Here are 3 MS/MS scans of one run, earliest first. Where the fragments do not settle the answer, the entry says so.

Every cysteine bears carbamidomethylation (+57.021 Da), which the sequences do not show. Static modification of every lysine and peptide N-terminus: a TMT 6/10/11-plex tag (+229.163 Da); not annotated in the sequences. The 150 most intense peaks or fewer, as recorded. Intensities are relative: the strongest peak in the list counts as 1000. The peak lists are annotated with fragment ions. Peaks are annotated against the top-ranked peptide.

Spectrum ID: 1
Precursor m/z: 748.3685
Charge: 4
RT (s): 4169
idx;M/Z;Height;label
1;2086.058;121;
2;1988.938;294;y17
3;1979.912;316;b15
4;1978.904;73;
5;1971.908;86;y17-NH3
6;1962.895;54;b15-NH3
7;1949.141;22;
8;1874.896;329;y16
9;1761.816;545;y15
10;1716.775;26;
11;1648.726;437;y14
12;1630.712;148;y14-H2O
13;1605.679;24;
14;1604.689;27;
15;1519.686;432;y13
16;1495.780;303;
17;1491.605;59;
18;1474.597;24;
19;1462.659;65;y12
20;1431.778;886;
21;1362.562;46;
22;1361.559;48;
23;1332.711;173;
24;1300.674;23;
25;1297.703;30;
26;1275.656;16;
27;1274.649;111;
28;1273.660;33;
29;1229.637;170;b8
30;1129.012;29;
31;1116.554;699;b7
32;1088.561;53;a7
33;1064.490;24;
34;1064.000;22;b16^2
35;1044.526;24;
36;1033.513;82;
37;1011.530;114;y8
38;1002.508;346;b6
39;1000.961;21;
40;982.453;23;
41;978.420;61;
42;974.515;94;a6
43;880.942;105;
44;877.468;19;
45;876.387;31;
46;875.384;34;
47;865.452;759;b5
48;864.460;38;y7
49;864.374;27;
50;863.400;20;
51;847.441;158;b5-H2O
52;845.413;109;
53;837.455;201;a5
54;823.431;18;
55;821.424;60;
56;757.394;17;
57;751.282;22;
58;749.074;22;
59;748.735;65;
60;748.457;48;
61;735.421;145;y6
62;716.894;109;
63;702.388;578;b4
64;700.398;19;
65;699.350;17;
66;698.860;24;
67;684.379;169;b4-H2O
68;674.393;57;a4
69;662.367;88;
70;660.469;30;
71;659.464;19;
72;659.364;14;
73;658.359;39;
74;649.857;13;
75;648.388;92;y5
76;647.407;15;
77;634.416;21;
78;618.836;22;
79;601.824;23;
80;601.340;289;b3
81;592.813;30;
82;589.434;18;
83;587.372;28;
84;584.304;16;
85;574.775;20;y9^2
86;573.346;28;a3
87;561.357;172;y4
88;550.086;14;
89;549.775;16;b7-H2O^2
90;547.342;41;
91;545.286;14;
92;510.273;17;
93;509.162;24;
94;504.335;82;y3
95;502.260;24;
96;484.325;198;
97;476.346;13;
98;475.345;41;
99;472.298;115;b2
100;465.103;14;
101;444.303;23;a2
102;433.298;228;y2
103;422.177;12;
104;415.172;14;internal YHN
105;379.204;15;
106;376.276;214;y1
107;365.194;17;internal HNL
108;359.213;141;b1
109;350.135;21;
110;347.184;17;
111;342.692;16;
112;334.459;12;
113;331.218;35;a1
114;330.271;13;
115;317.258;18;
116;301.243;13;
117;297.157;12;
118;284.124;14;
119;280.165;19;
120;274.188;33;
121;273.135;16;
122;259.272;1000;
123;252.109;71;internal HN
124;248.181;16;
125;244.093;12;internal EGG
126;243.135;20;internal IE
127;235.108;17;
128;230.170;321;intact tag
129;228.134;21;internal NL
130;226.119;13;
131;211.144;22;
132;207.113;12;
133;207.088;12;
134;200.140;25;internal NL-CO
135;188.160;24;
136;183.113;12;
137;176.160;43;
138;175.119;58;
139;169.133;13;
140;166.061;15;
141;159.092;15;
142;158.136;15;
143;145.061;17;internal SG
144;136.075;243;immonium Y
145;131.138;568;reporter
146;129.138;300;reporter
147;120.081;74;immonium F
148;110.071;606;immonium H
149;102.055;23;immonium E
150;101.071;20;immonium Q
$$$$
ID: EIETYHNLLEGGQEDFESSGAGK with a sodium ion in place of a proton (+21.982 Da); the site is not settled, probable
Taxon: Homo sapiens
Observed mass: 2989.445 Da

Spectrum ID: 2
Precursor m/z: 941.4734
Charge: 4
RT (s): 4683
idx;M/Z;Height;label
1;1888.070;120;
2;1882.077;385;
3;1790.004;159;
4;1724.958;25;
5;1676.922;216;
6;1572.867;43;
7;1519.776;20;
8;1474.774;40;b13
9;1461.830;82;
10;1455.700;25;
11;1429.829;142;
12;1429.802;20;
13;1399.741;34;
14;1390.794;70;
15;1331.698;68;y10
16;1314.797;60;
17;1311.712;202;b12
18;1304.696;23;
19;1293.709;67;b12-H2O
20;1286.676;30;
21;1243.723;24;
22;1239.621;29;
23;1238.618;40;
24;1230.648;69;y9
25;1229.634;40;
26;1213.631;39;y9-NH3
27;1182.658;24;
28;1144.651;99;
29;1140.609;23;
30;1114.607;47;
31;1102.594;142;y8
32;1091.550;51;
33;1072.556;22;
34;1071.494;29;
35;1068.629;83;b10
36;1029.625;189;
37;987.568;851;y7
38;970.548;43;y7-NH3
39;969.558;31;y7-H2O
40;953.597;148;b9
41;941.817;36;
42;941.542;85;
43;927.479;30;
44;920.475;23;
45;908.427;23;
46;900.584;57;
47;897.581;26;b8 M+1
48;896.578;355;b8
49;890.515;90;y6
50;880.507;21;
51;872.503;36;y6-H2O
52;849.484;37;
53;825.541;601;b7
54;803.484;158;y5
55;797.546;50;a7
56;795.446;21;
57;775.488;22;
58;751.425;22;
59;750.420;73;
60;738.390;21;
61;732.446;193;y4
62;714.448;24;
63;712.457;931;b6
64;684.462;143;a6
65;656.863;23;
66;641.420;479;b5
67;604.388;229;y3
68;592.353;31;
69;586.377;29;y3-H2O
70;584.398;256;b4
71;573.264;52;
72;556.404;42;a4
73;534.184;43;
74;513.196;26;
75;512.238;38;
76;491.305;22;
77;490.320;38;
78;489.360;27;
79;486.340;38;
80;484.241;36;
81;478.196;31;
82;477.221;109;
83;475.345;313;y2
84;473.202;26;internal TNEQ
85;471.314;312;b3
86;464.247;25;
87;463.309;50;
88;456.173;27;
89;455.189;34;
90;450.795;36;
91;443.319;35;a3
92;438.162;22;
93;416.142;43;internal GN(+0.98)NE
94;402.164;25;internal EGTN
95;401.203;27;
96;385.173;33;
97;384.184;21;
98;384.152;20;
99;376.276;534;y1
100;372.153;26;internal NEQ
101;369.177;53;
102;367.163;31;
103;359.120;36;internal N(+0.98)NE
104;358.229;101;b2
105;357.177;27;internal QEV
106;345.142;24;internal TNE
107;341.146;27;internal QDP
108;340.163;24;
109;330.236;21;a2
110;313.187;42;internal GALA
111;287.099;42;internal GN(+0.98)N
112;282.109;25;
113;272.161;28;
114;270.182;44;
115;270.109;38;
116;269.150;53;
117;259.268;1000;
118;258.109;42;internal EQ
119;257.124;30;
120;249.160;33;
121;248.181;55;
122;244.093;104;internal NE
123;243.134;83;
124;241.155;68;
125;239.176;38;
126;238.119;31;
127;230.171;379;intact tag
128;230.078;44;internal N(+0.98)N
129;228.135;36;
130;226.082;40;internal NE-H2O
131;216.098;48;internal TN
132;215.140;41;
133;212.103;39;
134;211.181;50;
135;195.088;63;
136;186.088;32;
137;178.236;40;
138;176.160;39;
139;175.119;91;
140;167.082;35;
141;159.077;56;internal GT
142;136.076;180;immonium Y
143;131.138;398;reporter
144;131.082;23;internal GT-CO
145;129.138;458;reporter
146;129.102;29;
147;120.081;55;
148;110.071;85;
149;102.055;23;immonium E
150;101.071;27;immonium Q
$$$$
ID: GALIGALAGN(+0.98)NEYIN(+0.98)AEGTNEQTQDPSAQEVK, uncertain; else GALIGALAGN(+0.98)NEYINAEGTN(+0.98)EQTQDPSAQEVK, outside chance; else GALIGALAGN(+0.98)NEYINAEGTNEQTQDPSAQEVK via the M+1 peak, outside chance; else GALIGALAGN(+0.98)NEYINAEGTNEQ(+0.98)TQDPSAQEVK, outside chance
Taxon: Bacillus subtilis
Observed mass: 3761.864 Da

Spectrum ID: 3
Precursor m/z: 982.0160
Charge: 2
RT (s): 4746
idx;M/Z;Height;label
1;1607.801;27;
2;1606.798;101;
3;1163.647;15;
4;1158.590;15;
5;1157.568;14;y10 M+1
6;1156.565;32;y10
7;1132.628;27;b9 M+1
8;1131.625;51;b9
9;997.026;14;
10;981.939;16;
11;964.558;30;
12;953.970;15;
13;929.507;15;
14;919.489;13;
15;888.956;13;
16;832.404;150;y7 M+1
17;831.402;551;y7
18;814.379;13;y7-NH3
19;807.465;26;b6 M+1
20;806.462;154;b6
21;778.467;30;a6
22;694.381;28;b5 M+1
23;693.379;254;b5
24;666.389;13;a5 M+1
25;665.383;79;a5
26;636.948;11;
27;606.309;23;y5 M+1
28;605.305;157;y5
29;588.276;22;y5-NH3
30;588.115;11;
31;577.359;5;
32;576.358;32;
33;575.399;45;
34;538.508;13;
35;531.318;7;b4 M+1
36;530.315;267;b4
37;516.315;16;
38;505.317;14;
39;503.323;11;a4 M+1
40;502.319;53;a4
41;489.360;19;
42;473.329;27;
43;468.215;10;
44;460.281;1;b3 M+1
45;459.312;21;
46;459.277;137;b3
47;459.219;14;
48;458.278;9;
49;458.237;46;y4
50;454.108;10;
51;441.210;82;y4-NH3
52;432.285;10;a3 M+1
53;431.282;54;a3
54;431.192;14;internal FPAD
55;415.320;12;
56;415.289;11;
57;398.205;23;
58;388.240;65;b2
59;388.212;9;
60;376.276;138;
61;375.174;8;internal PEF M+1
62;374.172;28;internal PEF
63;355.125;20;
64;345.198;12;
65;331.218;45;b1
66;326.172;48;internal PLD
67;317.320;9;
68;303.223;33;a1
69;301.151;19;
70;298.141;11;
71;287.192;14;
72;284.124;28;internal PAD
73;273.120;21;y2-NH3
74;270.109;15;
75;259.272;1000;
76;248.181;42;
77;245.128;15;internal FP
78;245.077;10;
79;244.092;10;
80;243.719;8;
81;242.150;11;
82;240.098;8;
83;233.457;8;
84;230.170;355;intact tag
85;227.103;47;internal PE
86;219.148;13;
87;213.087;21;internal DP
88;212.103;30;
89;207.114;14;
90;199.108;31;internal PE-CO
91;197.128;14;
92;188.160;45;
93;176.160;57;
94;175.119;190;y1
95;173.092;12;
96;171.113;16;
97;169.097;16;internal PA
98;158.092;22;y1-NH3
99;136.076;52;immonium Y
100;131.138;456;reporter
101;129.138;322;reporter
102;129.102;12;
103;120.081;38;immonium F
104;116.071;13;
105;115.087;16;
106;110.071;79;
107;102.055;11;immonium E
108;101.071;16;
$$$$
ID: TGAAYLPLDPEFPADR via the M+1 peak, secure
Elemental formula: C87[13C]4H137N20[15N]O27
Backbone bonds with an ion: 10 of 15
Taxon: Bacillus subtilis
Observed mass: 1962.017 Da (M+1 peak)

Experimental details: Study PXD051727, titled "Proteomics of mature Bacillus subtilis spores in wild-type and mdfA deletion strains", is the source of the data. The material is from Bacillus subtilis PY79. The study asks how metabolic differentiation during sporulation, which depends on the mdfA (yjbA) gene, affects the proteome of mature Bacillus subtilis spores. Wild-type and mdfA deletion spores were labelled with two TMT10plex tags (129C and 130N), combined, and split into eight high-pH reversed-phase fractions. Recorded for this sample: strain: PY79; material: mature spores; extract: high pH reversed-phase peptide fraction; fraction: 2. Proteolytic enzyme: trypsin. Recorded on Orbitrap Fusion.